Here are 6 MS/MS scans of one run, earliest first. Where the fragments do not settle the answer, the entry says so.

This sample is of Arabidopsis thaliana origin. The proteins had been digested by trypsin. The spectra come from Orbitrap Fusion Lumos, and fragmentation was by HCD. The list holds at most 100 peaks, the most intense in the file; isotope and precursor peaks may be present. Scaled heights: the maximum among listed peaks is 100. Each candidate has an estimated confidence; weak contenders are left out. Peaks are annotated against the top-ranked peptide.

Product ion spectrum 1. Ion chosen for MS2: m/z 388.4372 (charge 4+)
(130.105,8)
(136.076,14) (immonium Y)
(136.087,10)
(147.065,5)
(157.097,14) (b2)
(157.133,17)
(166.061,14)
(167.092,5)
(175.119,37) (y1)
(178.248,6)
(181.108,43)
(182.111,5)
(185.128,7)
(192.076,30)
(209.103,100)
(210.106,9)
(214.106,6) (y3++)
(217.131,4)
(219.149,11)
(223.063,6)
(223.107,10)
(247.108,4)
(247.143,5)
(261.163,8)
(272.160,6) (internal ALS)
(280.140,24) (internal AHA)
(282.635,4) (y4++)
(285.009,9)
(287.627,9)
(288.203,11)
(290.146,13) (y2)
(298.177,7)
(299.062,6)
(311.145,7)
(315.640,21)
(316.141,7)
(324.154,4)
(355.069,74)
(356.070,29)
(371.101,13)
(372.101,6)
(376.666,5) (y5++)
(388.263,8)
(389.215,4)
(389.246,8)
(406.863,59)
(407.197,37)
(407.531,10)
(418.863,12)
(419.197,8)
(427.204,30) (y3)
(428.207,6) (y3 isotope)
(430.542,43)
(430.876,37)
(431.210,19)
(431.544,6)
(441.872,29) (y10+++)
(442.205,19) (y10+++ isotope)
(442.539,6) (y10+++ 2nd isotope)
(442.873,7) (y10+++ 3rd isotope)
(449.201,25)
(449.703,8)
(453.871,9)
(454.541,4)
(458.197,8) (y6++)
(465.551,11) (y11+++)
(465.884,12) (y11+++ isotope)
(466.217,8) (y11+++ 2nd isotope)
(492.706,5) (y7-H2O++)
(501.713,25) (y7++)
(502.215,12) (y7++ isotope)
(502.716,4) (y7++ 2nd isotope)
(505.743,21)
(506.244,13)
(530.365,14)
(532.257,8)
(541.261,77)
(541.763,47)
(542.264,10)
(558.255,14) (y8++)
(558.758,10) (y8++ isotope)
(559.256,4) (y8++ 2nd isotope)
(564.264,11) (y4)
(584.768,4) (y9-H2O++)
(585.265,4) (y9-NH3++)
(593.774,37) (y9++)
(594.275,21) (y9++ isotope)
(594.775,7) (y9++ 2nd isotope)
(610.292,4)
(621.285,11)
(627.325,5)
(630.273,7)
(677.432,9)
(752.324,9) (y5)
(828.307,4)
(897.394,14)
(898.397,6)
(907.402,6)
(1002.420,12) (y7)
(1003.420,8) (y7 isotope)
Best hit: GVAHALSYM[+57.0215]HHDR
Probability correct: 40%
Lower-ranked matches: GVAHALSYMH[+57.0215]HDR, probability 30%

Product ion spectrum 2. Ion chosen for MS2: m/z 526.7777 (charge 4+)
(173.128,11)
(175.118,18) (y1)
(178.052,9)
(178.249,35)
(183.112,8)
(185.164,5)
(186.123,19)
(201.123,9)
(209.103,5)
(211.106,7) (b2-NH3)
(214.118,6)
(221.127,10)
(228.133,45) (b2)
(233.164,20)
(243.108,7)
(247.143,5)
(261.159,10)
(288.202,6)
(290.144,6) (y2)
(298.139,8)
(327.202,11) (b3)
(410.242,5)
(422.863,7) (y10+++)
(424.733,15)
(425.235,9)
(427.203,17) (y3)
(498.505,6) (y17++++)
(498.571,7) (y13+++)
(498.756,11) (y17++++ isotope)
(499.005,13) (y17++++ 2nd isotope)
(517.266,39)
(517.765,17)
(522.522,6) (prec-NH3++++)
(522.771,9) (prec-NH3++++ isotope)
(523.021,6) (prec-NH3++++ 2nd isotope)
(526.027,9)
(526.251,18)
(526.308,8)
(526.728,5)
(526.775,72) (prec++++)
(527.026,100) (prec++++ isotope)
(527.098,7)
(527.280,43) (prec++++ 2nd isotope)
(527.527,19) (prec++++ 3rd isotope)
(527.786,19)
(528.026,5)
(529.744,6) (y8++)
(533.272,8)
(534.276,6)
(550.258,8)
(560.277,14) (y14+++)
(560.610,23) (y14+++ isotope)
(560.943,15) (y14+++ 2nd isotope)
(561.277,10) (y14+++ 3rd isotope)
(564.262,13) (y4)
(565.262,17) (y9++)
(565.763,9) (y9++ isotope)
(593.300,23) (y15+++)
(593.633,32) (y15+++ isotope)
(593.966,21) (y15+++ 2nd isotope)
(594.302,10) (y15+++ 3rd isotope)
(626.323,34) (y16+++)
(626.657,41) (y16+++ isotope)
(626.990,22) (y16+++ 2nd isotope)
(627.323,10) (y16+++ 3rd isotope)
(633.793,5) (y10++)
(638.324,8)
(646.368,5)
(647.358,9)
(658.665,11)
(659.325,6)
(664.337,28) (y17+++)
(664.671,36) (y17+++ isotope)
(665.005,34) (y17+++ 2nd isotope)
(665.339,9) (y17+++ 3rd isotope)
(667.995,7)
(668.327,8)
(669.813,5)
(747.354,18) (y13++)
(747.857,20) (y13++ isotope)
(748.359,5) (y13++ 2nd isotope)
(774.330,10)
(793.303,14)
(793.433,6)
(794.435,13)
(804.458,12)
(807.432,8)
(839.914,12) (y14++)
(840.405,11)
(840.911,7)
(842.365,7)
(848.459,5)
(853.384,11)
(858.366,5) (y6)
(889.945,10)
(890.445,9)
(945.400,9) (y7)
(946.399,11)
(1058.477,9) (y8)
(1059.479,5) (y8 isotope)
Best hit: INVVK[+57.0215]GVAHALSYMHHDR
Probability correct: 90%
Molecular formula: C92H146N30O25S | Bonds covered: 14 of 17

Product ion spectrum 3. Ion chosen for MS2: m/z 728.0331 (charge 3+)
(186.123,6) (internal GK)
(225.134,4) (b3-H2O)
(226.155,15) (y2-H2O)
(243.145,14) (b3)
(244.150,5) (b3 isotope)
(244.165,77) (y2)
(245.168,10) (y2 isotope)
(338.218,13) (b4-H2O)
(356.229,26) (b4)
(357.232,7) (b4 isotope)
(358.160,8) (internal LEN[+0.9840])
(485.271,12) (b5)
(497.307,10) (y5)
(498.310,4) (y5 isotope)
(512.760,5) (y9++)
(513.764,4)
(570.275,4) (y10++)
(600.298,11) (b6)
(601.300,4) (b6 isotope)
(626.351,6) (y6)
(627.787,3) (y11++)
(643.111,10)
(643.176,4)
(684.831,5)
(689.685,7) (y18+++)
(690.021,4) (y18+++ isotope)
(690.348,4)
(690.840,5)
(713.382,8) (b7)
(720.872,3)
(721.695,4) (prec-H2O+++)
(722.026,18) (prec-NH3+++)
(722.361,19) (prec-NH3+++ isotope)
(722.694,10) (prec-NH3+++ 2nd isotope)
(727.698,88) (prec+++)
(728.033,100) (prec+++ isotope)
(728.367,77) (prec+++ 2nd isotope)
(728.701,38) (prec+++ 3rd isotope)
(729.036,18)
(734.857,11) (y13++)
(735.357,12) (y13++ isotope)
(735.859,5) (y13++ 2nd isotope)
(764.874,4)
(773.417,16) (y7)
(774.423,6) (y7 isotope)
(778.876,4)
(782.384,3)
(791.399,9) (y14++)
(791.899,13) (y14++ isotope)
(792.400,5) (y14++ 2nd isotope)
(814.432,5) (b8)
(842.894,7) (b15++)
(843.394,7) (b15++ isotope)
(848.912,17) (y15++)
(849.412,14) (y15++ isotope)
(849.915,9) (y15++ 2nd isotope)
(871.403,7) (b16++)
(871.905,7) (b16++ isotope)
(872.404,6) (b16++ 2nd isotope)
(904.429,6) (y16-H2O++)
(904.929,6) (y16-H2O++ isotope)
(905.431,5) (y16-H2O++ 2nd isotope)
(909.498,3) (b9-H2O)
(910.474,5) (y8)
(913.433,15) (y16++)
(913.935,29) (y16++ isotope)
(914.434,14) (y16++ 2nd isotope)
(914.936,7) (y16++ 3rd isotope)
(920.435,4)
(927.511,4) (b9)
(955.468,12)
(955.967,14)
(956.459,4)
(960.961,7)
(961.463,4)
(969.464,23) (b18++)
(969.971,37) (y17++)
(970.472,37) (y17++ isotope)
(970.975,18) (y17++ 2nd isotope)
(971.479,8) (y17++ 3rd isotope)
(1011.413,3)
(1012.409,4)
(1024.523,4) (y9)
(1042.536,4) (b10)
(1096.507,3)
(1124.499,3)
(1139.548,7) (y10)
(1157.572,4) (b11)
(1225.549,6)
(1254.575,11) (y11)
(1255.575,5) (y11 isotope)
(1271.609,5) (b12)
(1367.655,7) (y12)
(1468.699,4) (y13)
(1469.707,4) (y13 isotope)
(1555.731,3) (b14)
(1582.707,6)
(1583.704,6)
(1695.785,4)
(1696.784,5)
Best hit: GGKLEN[+0.9840]LTLDDNHFEGPVPK with an M+1 precursor
Probability correct: 90%
Molecular formula: C96H149N25O33 | Bonds covered: 16 of 19

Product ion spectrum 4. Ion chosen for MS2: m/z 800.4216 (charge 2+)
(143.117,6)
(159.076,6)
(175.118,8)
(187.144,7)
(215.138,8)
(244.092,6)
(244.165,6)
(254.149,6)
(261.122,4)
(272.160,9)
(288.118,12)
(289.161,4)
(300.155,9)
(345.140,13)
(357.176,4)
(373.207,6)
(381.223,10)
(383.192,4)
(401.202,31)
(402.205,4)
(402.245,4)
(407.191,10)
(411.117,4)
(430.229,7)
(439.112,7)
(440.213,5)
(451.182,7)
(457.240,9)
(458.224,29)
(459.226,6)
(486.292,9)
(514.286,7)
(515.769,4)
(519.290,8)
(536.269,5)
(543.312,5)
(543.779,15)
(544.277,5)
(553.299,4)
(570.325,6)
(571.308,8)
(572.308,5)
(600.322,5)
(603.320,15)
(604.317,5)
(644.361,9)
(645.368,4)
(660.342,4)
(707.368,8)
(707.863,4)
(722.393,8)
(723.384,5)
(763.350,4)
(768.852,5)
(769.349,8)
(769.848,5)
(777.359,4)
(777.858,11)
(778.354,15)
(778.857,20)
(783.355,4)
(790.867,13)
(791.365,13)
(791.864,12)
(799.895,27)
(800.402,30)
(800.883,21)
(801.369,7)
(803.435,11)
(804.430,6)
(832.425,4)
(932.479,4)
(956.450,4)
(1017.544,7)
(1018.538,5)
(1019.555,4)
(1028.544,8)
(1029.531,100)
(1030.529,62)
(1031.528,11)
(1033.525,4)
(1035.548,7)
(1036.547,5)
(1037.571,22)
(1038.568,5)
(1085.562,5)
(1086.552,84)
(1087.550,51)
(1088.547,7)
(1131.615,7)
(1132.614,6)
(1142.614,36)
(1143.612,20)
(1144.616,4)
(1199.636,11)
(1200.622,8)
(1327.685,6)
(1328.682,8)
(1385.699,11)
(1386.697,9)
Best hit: no reliable match

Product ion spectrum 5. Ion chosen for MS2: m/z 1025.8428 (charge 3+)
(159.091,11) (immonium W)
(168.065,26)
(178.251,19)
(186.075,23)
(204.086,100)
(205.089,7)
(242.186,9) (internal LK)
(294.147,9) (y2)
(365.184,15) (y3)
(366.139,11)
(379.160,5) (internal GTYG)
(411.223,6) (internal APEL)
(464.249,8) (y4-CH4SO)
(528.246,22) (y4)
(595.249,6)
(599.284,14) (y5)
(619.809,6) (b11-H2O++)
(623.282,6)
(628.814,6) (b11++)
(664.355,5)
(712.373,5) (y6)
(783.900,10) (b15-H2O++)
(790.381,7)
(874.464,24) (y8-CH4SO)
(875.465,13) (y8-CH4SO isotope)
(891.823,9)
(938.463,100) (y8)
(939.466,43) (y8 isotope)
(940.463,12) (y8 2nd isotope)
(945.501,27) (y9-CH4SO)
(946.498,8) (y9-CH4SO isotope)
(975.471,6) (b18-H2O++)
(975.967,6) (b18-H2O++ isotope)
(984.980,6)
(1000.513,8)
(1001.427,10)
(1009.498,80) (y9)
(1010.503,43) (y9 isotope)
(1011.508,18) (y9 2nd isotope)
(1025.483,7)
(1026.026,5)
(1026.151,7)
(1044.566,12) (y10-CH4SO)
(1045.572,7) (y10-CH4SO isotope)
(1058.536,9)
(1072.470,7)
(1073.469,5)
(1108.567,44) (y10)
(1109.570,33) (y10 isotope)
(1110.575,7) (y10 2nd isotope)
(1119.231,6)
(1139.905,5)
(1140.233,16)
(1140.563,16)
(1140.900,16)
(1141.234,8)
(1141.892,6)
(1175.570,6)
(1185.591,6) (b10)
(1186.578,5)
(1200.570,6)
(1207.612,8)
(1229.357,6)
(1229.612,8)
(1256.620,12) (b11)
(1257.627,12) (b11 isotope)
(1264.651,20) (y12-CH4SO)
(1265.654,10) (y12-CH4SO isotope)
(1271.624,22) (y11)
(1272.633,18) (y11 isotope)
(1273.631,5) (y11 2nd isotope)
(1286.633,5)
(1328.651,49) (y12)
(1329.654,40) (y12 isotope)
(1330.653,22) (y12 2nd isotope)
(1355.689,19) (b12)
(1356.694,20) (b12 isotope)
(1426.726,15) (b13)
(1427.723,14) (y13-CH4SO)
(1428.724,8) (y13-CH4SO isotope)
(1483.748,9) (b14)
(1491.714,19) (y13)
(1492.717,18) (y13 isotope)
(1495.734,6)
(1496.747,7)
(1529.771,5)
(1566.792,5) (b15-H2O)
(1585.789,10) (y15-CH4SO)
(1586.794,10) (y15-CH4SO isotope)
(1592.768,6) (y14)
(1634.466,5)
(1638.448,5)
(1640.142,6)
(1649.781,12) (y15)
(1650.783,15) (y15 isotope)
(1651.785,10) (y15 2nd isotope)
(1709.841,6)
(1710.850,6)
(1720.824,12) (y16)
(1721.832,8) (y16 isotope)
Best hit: LLKPD[+57.0215]SSNWSAVAGTYGYVAPELAYAM[+15.9949]K
Probability correct: 60%
Lower-ranked matches: LLK[+57.0215]PDSSNWSAVAGTYGYVAPELAYAM[+15.9949]K, probability 5%

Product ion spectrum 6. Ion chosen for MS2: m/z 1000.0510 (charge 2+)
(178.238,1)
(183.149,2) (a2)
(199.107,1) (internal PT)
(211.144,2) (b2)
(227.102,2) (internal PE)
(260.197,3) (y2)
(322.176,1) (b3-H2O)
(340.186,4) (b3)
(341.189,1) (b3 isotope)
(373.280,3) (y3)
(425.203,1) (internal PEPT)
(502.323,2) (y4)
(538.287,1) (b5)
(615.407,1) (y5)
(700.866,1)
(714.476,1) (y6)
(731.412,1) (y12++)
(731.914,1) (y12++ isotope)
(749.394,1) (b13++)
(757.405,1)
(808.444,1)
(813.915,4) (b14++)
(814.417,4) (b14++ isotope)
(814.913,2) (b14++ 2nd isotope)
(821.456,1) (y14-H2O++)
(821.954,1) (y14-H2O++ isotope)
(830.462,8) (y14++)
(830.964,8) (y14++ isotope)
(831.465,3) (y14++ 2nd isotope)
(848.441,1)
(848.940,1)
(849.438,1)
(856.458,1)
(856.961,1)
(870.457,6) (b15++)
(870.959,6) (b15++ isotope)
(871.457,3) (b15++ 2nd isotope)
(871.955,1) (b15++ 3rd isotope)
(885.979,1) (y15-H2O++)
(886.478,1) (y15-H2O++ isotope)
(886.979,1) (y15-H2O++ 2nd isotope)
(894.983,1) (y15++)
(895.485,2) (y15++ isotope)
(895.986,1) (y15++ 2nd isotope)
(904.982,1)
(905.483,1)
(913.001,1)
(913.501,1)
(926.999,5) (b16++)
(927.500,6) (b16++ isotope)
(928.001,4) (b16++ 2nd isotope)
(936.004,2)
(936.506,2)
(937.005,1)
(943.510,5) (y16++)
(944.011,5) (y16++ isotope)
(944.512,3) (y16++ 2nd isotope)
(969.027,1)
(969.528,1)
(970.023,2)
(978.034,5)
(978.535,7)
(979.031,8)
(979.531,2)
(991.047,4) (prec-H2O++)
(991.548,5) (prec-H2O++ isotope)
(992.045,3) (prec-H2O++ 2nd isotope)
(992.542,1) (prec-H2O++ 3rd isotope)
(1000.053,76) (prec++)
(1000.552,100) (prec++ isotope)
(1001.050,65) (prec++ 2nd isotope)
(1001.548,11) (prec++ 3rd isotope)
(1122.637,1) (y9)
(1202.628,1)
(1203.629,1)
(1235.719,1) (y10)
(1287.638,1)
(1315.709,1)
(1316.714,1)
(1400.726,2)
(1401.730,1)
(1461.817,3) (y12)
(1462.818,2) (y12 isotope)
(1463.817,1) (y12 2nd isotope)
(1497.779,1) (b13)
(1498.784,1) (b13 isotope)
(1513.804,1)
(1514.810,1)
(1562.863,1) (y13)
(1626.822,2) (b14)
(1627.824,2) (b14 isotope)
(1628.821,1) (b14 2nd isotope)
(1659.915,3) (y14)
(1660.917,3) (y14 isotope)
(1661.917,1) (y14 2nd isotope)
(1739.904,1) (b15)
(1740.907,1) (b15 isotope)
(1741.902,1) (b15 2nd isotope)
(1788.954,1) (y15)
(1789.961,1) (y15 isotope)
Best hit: LPEPTPEIKEEVLEILK with a sodium ion in place of a proton (+21.982 Da); the site is not settled
Probability correct: 90%